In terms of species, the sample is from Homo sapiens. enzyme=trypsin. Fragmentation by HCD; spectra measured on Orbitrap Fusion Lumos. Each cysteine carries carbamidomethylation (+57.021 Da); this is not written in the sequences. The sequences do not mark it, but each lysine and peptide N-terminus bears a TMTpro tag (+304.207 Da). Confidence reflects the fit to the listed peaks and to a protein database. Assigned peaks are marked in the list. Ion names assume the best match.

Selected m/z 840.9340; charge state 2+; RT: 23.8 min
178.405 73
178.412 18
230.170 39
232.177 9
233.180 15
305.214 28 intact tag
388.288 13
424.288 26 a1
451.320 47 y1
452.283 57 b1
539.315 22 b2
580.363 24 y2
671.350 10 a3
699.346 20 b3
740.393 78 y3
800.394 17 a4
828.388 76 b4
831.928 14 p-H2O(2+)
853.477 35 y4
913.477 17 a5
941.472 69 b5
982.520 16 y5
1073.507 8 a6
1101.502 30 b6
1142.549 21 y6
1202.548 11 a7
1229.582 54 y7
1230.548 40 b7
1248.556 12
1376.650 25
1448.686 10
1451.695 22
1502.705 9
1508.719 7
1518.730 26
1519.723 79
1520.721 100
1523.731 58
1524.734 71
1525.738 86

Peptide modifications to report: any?
Negative.

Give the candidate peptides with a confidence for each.
FSCEICEK - 0.99